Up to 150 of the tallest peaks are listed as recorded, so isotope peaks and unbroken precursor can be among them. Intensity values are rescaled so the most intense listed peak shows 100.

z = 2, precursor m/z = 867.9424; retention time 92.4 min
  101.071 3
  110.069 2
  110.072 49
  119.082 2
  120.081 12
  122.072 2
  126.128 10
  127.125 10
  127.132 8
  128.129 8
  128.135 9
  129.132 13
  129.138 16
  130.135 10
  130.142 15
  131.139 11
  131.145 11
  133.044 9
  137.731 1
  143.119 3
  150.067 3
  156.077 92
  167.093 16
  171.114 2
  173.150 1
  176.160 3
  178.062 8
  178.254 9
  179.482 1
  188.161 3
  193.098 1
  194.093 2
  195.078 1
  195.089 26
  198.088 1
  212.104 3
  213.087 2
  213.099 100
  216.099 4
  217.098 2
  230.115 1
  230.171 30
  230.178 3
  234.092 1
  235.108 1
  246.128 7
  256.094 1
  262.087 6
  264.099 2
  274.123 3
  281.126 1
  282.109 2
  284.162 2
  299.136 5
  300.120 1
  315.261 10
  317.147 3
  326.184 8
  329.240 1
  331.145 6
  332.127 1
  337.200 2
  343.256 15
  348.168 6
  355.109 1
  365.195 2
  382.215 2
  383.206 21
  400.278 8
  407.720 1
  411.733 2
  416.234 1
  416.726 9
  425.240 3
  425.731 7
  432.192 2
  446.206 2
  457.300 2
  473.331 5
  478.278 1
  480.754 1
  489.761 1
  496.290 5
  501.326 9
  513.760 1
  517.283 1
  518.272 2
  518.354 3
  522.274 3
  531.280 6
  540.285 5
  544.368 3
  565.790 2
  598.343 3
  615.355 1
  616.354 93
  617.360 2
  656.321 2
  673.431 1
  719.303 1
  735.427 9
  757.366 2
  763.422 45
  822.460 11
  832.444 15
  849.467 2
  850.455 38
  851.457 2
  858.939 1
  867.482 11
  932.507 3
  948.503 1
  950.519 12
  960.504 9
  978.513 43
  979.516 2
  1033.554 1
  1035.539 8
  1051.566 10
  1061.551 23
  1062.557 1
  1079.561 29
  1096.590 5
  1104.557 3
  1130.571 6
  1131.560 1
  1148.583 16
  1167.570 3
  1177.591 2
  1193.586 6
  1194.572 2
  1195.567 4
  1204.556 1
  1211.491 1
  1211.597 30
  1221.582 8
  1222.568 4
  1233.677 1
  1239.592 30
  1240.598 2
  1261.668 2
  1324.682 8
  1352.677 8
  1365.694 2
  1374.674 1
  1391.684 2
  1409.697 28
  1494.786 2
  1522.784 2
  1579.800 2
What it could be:
1) [+229.1629]-LGTDFSQTC[+57.0215]IGIGH, high, 99%
Modified residues: a TMT 6/10/11-plex tag on the N-terminus and carbamidomethylation on C9 | Monoisotopic mass: 1733.8610 Da | Precursor mass error: +5.3 ppm | Source protein: Glutamine--fructose-6-phosphate aminotransferase [isomerizing] (glmS, B8FX13) | Observed mass: 1733.870 Da | Specificity: one end was not made by the enzyme
Fragment matches:
101.071 imm(Q)
110.072 imm(H)
120.081 imm(F)
126.128 tag reporter
127.125 tag reporter
127.132 tag reporter
128.129 tag reporter
128.135 tag reporter
129.132 tag reporter
129.138 tag reporter
130.135 tag reporter
130.142 tag reporter
131.139 tag reporter
131.145 tag reporter
133.044 imm(C(cam))
143.119 int. IG-CO
156.077 y1
171.114 int. IG
195.089 y2-H2O
198.088 int. SQ-H2O
212.104 int. QT-H2O
213.099 y2
216.099 int. SQ
217.098 int. FS-H2O
230.115 int. QT
230.171 whole tag
234.092 int. TC[+57.0215]-CO
235.108 int. FS
246.128 int. C[+57.0215]I-CO
262.087 int. TC[+57.0215]
274.123 int. C[+57.0215]I
299.136 int. SQT-H2O
315.261 a1
317.147 int. SQT
326.184 y3
331.145 int. C[+57.0215]IG
343.256 b1
365.195 y4-H2O
383.206 y4
400.278 b2
432.192 int. TC[+57.0215]IG
473.331 a3
496.290 y5
501.326 b3
598.343 b4-H2O
616.354 b4
617.360 b4 iso1
656.321 y6
735.427 a5
757.366 y7
763.422 b5
822.460 a6
832.444 b6-H2O
850.455 b6
851.457 b6 iso1
858.939 parent-H2O++
950.519 a7
960.504 b7-H2O
978.513 b7
979.516 b7 iso1
1051.566 a8
1061.551 b8-H2O
1062.557 b8-H2O iso1
1079.561 b8
1211.597 a9
1221.582 b9-H2O
1222.568 b9-NH3
1239.592 b9
1240.598 b9 iso1
1324.682 a10
1352.677 b10
1391.684 b11-H2O
1409.697 b11
1494.786 a12
1522.784 b12
1579.800 b13

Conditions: The sample was taken from Desulfitobacterium hafniense DCB-2. Sample conditions: strain: DCB-2; material: cells; extract: OFF-Gel peptide fraction; fraction: 05. The enzyme used for digestion was trypsin. Peptides were fragmented with HCD and the spectra were recorded on Orbitrap Fusion Lumos.